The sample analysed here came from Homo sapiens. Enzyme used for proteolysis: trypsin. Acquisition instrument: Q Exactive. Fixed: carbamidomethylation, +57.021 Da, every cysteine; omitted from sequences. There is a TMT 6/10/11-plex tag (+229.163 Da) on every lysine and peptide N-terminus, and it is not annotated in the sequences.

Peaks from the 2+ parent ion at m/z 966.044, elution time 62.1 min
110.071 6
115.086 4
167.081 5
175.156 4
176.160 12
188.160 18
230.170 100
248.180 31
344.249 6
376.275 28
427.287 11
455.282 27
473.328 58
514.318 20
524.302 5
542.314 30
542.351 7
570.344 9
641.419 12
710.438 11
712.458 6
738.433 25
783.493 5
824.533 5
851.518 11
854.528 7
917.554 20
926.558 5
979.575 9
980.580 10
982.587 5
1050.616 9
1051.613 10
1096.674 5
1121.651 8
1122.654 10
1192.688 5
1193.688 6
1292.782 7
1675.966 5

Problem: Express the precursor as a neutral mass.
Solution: Result 1930.073 Da; calc: (m/z − 1.00728) × 2.

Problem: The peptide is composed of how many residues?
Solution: A total of 14 residues.

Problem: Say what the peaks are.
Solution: whole tag 230.170, y2+ 473.328, b3+ 542.314, y1+ 376.275, b2+ 455.282, b5+ 738.433, a3+ 514.318, y4-H3PO4+ 641.419, b6+ 851.518, a5+ 710.438, a2+ 427.287, b8+ M+1 1051.613, b7+ M+1 980.580, b9+ M+1 1122.654, b7+ 979.575, b8+ 1050.616, b9+ 1121.651, y7-H3PO4+ 854.528, y3-H3PO4+ 542.351, y5-H3PO4+ 712.458, b10+ M+1 1193.688, b10+ 1192.688, y8-H3PO4+ 982.587, y6-H3PO4+ 783.493, b3-H2O+ 524.302

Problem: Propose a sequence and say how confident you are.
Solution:
1. PQSPVIQAAAVS[+79.9663]PK | very strong, 99%